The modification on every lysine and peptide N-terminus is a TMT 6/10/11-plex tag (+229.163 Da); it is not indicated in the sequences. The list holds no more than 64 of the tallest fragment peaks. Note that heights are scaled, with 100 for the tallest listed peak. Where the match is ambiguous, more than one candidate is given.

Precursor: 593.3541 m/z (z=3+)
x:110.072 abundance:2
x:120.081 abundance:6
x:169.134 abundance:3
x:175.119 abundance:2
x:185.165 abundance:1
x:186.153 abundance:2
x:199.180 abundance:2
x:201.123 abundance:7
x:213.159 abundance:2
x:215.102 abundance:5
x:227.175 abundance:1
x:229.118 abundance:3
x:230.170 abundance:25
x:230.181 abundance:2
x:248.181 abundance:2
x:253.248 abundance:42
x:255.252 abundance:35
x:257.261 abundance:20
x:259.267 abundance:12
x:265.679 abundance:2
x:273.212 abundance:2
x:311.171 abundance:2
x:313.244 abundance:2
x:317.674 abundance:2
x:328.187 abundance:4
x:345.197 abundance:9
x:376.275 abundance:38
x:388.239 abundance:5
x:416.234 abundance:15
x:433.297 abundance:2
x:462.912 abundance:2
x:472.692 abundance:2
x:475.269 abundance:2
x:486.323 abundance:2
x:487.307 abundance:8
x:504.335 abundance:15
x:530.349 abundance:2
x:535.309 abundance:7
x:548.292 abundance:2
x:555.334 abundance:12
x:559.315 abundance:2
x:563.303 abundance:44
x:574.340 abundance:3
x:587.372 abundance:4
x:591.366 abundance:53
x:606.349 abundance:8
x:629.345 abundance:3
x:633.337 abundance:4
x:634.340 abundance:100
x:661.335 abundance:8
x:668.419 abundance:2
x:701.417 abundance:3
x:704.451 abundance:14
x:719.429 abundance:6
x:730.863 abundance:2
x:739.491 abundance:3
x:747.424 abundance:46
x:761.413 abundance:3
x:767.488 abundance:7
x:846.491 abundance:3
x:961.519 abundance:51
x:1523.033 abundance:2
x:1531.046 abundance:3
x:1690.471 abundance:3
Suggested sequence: DAFAIVDLISQK [firm]
Calculated mass: 1777.0391 Da
Precursor error: +0.8 ppm
Cleavages seen: 11 of 11
Source protein: Golgin candidate 6 (KIW84_011357, A0A9D5BEQ3)
Observed mass: 1777.040 Da
Peak labels: 634.340 b4, 591.366 y3, 961.519 b7, 747.424 b5, 563.303 b3, 376.275 y1, 230.170 cleaved tag, 416.234 b2, 504.335 y2, 704.451 y4, 345.197 b1, 606.349 a4, 487.307 y2-17, 535.309 a3, 201.123 int(IS), 719.429 a5, 120.081 F immonium, 388.239 a2, 215.102 int(VD), 328.187 int(IVD), 846.491 b6, 574.340 y3-17, 229.118 int(DL), 213.159 int(IV), 486.323 y2-18, 199.180 int(LI-28), 185.165 int(IV-28), 227.175 int(LI)

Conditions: Taxon: Lathyrus oleraceus subsp. oleraceus. Sample details: material: seed protein isolate. Digested with trypsin. The spectra were recorded on Q Exactive.